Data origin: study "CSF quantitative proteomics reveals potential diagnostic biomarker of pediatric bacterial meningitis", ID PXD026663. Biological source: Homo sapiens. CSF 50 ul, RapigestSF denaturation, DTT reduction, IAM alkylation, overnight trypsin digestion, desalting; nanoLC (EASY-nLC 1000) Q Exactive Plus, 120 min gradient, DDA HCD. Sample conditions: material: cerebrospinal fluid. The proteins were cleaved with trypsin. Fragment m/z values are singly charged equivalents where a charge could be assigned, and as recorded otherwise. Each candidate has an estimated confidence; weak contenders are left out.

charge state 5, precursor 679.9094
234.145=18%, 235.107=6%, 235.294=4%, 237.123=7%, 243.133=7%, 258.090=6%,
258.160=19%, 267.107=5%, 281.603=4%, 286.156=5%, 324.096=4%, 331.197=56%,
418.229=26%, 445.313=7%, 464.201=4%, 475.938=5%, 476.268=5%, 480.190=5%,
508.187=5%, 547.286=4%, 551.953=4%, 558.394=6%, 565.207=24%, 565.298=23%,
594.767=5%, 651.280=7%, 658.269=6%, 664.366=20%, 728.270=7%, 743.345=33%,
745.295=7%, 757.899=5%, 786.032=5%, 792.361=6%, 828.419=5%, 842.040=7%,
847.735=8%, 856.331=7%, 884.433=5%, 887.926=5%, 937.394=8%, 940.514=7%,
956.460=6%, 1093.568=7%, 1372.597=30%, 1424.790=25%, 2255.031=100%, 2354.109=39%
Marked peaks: 234.145 = y2, 331.197 = y3, 418.229 = y4, 565.298 = y5, 664.366 = y6, 940.514 = y8, 2255.031 = y19, 2354.109 = y20, 508.187 = b4, 565.207 = b5, 728.270 = b6, 856.331 = b7, 547.286 = y5-H2O, 480.190 = a4, 235.107 = int(AY), 258.090 = int(PC[+57.0215]), 258.160 = int(WV-CO), 267.107 = int(EH), 286.156 = int(WV)
Best match: SPC[+57.0215]YGYQWVSEEHEEAHH[+57.0215]TAYLVFSPSK (prob. 15%) or SPC[+57.0215]YGYQWVSEEHEEAH[+57.0215]HTAYLVFSPSK (prob. 15%)
The fragments leave the site open.
Neutral mass: 3394.511 Da